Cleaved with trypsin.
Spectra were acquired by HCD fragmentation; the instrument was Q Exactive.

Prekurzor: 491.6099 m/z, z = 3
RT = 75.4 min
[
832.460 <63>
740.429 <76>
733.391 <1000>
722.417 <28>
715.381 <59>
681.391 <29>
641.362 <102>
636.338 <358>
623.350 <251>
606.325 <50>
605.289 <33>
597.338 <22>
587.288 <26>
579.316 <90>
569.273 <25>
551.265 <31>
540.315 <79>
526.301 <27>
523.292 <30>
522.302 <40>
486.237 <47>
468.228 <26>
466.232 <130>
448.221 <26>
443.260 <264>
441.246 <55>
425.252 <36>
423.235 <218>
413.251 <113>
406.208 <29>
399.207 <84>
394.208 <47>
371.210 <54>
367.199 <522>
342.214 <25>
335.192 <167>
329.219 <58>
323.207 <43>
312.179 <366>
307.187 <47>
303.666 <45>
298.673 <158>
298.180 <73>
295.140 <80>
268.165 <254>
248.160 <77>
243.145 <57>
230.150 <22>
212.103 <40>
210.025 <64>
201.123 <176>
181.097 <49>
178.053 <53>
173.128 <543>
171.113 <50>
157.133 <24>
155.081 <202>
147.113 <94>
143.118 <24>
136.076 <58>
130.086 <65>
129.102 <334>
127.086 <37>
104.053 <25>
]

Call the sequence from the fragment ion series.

Since the precursor at m/z 491.6099 has charge 3+, its neutral mass is 1471.808 Da.

y ladder, starting at 19.018 for water plus a proton, read from the C-terminus:
y1 147.113: +128.095 = K
y2 248.160: +101.047 = T
y3 335.192: +87.032 = S
y4 466.232: +131.040 = M
y5 579.316: +113.084 = L/I
y6 636.338: +57.022 = G
y7 733.391: +97.053 = P
y8 832.460: +99.069 = V
Intact peptide (MH+) less the final y ion: 640.36 = a gap (residues unknown)

b series | from N-terminus | start H+ (1.007):
b2 201.123: +200.116 = a gap (could be L/I + S, or T + V, in either order)
b3 329.219: +128.096 = K
b4 443.260: +114.041 = N
b5 540.315: +97.055 = P
b6 641.362: +101.047 = T
b7 740.429: +99.067 = V

So far the sequence reads {200.116}KNPTVPGLMSTK, with masses in place of the unread parts. L is written for L/I.

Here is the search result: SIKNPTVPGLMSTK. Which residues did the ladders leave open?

200.116 Da is SI, whose residues add up to 200.116.
Peptide mass: 1471.807 Da (calculated).

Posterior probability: 0.99
Peak annotations: y7+ at 733.391; a2+ at 173.128; y7++ at 367.199; b6-H2O++ at 312.179; y6+ at 636.338; y1-H2O+ at 129.102; b4+ at 443.260; int PGL at 268.165; b6-H2O+ at 623.350; int PG at 155.081; b2+ at 201.123; y3+ at 335.192; y4+ at 466.232; b6+ at 641.362; y1+ at 147.113; y5+ at 579.316; int PGLM at 399.207; b5+ at 540.315; y2+ at 248.160; b7+ at 740.429; y1-NH3+ at 130.086; y8+ at 832.460; y7-H2O+ at 715.381; b3+ at 329.219; int KN at 243.145; int KNPT at 441.246; int GL at 171.113; int PGLMS at 486.237; b5-H2O+ at 522.302; int NP at 212.103; int PG-CO at 127.086; b4-H2O+ at 425.252; b5-NH3+ at 523.292; b7-H2O+ at 722.417; y4-H2O+ at 448.221; int PGLMST at 587.288; imm. M at 104.053; int GL-CO at 143.118; y2-H2O+ at 230.150